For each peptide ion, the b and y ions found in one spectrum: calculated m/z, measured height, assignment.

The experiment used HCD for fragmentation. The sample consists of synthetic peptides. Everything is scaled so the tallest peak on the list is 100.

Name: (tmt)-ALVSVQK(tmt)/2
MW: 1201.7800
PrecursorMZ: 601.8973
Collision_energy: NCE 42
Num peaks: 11
301.207 100 b1
376.276 55 y1
414.291 76 b2
504.334 36 y2
513.360 45 b3
600.392 38 b4
603.403 20 y3
690.435 31 y4
699.460 9 b5
789.503 13 y5
902.587 9 y6

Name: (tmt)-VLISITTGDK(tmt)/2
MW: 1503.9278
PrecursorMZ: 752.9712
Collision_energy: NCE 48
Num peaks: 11
329.239 100 b1
376.276 45 y1
442.323 73 b2
491.303 2 y2
548.324 13 y3
555.407 22 b3
642.439 23 b4
649.372 8 y4
750.419 9 y5
863.504 3 y6
950.536 5 y7

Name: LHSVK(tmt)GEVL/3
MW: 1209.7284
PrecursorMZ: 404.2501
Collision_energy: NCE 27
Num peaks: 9
132.102 44 y1
231.170 10 y2
251.150 32 b2
338.182 6 b3
397.758 14 b5^2
426.269 9 b6^2
437.251 1 b4
490.790 100 b7^2
540.324 50 b8^2

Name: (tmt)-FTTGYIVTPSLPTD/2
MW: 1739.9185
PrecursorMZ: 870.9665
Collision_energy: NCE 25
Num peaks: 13
235.092 6 y2
332.145 100 y3
445.229 5 y4
579.334 1 b3
629.314 34 y6
636.355 1 b4
730.362 11 y7
799.419 9 b5
912.503 17 b6
1011.571 34 b7
1112.619 57 b8
1296.704 7 b10
1409.788 36 b11

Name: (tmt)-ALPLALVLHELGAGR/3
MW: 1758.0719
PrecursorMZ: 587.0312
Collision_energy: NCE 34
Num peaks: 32
175.119 7 y1
232.140 3 y2
301.207 7 b1
303.178 4 y3
360.199 31 y4
370.196 100 y7^2
414.291 39 b2
426.738 35 y8^2
473.283 49 y5
476.272 13 y9^2
511.344 3 b3
532.814 7 y10^2
568.333 3 y11^2
579.384 13 b9^2
602.326 56 y6
624.428 24 b4
643.905 18 b10^2
673.401 4 y13^2
695.465 72 b5
700.447 4 b11^2
728.958 2 b12^2
729.943 1 y14^2
739.385 65 y7
764.477 1 b13^2
792.987 1 b14^2
808.549 46 b6
852.469 35 y8
907.618 22 b7
951.537 12 y9
1020.702 16 b8
1064.621 3 y10
1135.658 2 y11

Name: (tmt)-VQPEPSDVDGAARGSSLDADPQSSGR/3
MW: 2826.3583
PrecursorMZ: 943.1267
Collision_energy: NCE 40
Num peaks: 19
175.119 4 y1
232.140 1 y2
319.172 2 y3
329.239 20 b1
406.204 2 y4
457.297 23 b2
631.316 100 y6
683.393 11 b4
816.390 13 y17^2
817.380 7 y8
923.438 4 y19^2
932.407 1 y9
982.504 7 b7
1006.000 5 b18^2
1072.994 2 y22^2
1099.032 10 b20^2
1186.042 3 y24^2
1196.600 5 b9
1276.576 3 y13